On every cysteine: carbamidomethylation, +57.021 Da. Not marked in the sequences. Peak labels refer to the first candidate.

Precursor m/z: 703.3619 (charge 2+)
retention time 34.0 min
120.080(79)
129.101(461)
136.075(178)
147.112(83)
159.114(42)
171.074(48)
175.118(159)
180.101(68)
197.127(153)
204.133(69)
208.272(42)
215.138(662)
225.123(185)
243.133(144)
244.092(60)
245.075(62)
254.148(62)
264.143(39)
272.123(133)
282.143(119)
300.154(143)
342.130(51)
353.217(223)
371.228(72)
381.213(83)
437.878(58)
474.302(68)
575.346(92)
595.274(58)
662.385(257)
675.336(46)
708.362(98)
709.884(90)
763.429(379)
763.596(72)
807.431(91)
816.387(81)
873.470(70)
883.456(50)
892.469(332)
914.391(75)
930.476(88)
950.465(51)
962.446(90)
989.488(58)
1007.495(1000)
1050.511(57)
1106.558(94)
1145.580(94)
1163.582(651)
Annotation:
mz,ion
1007.50,y9
215.14,a2
1163.58,y11
763.43,y7
892.47,y8
662.39,y6
225.12,b2-H2O
175.12,y1
243.13,b2
300.15,b3
272.12,int. GVD
282.14,b3-H2O
1145.58,y11-H2O
1106.56,y10
575.35,y5
381.21,b4-H2O
474.30,y4
245.08,int. DE
989.49,y9-H2O
Candidate: EIGVDETSTSVLR
How sure: secure, 99%
Formula: C58H100N16O24
Precursor mass error: -0.3 ppm
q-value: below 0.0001
Protein match: GBD/FH3 domain-containing protein (frl-1, A0A7R9SVK3)
Position in protein: 171-183
Protein's organism: Caenorhabditis elegans
Observed mass: 1404.709 Da

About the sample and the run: The origin of the sample is Caenorhabditis elegans. Immunoprecipitation-mass spectrometry was used to identify protein components of PGL granules in heat-stressed Caenorhabditis elegans embryos. GFP::PGL-3 was pulled down with GFP-Trap beads from extracts of embryos grown at 26 °C and compared with a GFP-only control pull-down. Enzymatic digestion was performed using trypsin. MS instrument: Orbitrap Exploris 480 | fragmentation: HCD.